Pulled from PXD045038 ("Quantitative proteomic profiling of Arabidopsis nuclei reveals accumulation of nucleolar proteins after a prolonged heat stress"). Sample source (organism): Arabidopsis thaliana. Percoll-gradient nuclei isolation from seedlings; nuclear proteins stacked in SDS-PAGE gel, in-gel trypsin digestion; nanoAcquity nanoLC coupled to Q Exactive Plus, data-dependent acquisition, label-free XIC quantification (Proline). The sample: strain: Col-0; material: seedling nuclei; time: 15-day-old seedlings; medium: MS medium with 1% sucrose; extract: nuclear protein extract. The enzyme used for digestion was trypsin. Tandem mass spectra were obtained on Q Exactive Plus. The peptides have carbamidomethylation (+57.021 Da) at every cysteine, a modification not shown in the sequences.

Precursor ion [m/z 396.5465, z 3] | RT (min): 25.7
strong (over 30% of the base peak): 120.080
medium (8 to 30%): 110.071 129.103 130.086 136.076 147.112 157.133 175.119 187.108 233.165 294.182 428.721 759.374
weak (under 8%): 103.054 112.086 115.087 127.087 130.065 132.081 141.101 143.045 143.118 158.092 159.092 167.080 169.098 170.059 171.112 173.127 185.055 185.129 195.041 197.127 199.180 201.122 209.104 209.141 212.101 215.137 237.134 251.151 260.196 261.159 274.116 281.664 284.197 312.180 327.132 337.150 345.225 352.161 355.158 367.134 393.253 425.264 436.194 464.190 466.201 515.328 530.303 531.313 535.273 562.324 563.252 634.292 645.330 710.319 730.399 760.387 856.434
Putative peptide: FLAPNDHVFK
Confidence: high
Mods: none
Theoretical neutral mass: 1186.6135 Da
Explained intensity: 70%
Cleavages seen: 8 of 9
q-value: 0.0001
Measured neutral mass: 1186.618 Da
Order taken from the database: F1-L2
Annotated peaks: 147.112 y1 | 294.182 y2 | 393.253 y3 | 197.127 y3^2 | 530.303 y4 | 645.330 y5 | 759.374 y6 | 856.434 y7 | 428.721 y7^2 | 261.159 b2 | 129.103 y1-H2O | 130.086 y1-NH3 | 233.165 a2 | 141.101 int AP-CO | 157.133 int LA-CO | 169.098 int AP | 185.129 int LA | 212.101 int PN | 237.134 int HV | 352.161 int DHV | 367.134 int NDH | 464.190 int PNDH | 466.201 int NDHV | 563.252 int PNDHV | 710.319 int PNDHVF | 110.071 imm H | 120.080 imm F